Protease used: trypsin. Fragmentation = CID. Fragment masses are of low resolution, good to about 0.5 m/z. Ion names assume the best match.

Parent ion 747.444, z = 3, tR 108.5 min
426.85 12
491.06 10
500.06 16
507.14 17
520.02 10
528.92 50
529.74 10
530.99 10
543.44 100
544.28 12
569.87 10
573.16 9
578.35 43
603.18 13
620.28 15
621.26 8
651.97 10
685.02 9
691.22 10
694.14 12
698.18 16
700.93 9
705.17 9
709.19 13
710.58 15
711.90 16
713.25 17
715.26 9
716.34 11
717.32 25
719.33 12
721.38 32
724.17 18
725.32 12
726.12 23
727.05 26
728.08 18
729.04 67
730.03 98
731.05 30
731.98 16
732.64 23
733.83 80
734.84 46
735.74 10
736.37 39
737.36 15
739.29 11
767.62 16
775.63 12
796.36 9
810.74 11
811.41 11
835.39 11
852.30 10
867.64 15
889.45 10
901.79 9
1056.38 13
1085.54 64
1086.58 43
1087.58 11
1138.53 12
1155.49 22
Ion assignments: y(4) 507.14, y(5) +L 620.28, y(6) +A 691.22, y(8) +VV 889.45, y(10) +PV 1085.54, y(10)++ 543.44, b(6) 739.29, b(7) +L 852.30, b(9) +FG 1056.38, b(9)++ 528.92, b(10) +V 1155.49, b(10)++ 578.35, b(13)++ +PVV 726.12, b(14)++ +V 775.63, b(16)++ +AL 867.64, b(6)-H2O 721.38, b(7)-NH3 835.39, y(10) isotope 1086.58
Peptide: [Carbamidomethyl]-QIQIAQLFGVPVVVALNVFK
Confidence: weak, 60%
Not ruled out: -